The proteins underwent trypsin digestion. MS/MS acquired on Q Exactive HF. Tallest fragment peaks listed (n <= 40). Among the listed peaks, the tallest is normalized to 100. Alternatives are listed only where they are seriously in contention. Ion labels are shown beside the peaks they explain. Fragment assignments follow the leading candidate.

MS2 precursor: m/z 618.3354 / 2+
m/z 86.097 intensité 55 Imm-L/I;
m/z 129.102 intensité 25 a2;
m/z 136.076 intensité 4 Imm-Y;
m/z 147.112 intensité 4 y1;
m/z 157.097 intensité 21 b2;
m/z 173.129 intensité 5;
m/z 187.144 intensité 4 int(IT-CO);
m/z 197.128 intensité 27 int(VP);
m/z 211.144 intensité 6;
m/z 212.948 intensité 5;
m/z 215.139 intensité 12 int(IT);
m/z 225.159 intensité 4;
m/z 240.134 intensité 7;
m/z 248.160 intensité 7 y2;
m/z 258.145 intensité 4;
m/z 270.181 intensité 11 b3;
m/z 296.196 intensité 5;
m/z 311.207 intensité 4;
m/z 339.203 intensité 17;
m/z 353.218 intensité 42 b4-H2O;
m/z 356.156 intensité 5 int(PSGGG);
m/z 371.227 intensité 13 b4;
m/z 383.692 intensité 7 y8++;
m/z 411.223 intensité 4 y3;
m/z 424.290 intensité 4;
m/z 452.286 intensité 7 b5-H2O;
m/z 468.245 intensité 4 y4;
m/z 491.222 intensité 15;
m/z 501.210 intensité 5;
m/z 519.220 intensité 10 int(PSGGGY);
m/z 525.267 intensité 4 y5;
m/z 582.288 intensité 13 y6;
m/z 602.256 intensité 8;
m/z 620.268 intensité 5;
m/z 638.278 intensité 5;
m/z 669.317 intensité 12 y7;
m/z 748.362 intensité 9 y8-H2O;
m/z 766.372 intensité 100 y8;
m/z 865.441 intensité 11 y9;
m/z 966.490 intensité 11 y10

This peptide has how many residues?
Length: 13 residues.

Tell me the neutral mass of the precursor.
By the relation M = (m/z − 1.00728) × 2, M is 1234.656 Da.

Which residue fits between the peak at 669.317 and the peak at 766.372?
The gap equals 97.055 and corresponds to proline (P), which has a residue mass of 97.053.

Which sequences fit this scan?
  GVITVPSGGGYTK: high

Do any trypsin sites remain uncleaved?
No.

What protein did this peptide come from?
Glucosylceramidase (DPMN_085471, A0A9D4BLY6), residues 382 to 394.

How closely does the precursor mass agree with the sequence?
A theoretical m/z of 618.3352 puts the error at +0.4 ppm.